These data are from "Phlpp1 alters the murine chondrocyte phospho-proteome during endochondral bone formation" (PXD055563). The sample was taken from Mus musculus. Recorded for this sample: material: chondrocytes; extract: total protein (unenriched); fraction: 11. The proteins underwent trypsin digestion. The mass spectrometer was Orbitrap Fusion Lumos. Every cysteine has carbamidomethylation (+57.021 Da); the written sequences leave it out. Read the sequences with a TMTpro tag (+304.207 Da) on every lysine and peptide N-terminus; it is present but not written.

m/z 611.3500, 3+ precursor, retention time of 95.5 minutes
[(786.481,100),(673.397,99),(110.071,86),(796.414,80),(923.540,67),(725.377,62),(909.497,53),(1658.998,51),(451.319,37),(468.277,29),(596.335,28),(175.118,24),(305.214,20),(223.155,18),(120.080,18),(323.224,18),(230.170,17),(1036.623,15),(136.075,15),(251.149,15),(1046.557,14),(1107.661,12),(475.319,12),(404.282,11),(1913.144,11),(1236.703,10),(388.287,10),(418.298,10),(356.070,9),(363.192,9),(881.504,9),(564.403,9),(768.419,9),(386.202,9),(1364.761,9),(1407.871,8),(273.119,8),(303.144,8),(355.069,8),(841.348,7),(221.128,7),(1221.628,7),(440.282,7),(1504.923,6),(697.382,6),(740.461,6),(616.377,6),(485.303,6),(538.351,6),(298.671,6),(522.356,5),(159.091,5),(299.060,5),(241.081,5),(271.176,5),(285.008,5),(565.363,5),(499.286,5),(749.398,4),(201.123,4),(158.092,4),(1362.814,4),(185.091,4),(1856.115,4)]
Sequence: YQEALHLGSQLLR
Assignment confidence: secure, 99%
PTMs: only the fixed ones; Chemical formula: C76[13C]7H135N21[15N]2O23; Calculated mass: 1831.0277 Da; Bond coverage: 9 of 12; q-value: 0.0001; Protein: 26S proteasome non-ATPase regulatory subunit 11 (Psmd11, Q8BG32)
What each peak is: 175.118 -> y1 +R, 616.377 -> y5, 673.397 -> y6 +G, 786.481 -> y7 +L, 923.540 -> y8 +H, 1036.623 -> y9 +L, 1107.661 -> y10 +A, 1236.703 -> y11 +E, 1364.761 -> y12 +Q, 468.277 -> b1 +Y, 596.335 -> b2 +Q, 725.377 -> b3 +E, 796.414 -> b4 +A, 909.497 -> b5 +L, 1046.557 -> b6 +H, 158.092 -> y1-NH3, 271.176 -> y2-NH3, 440.282 -> a1, 697.382 -> a3, 768.419 -> a4, 881.504 -> a5, 223.155 -> LH-CO internal, 251.149 -> LH internal, 273.119 -> GSQ internal, 386.202 -> LGSQ internal, 110.071 -> imm. H, 136.075 -> imm. Y, 305.214 -> cleaved tag